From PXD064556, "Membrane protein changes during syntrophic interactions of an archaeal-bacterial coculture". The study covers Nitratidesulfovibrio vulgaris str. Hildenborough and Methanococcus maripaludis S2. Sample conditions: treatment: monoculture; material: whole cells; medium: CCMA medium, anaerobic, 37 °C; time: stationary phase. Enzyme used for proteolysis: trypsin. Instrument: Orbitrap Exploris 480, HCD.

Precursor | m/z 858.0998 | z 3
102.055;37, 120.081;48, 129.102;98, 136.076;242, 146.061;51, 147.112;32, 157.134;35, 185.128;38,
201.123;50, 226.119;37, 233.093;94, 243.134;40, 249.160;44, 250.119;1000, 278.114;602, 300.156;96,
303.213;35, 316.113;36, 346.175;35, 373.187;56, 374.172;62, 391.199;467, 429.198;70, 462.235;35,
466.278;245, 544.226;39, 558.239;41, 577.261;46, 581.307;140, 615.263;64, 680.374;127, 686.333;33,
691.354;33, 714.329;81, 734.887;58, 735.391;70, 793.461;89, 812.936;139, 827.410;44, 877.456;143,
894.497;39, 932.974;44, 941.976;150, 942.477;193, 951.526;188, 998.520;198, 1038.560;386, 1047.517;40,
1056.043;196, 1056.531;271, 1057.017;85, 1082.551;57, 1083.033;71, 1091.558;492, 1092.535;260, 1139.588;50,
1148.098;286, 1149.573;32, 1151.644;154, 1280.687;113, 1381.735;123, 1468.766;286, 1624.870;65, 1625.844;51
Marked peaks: y1 +K 147.112, y2 +R 303.213, y3 +Y 466.278, y4 +D 581.307, y5 +V 680.374, y6 +I 793.461, y7 +T 894.497, y8 +G 951.526, y9 +S 1038.560, y10 +I 1151.644, y11 +E 1280.687, y12 +T 1381.735, y13 +S 1468.766, y13^2+ 734.887, y15 +GV 1624.870, y15^2+ 812.936, y16^2+ +E 877.456, y17^2+ +E 941.976, y18^2+ +L 998.520, y19^2+ +D 1056.043, y20^2+ +A 1091.558, y21^2+ +I 1148.098, b2 +NY 278.114, b3 +I 391.199, b4 +A 462.235, b5 +D 577.261, y1-18 129.102, y17-18^2+ 932.974, y19-17^2+ 1047.517, y20-18^2+ 1082.551, y20-17^2+ 1083.033, y21-17^2+ 1139.588, b3-18 373.187, b3-17 374.172, a2 250.119, internal-IA-28 157.134, internal-IA 185.128, internal-IS 201.123, internal-LE 243.134, internal-IAD 300.156, internal-EEG 316.113, internal-ADLE 429.198, imm(E) 102.055, imm(Y) 136.076, y13^2+ 13C 735.391, y17^2+ 13C 942.477
Candidate: NYIADLEEGVSTEISGTIVDYRK (prob. 0.99)
Modifications: none; Elemental formula: C112H178N28O41; Theoretical neutral mass: 2571.2704 Da; Mass error: +2.8 ppm; Matched intensity: 84%; Bond coverage: 20 of 22; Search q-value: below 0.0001; Measured neutral mass: 2571.278 Da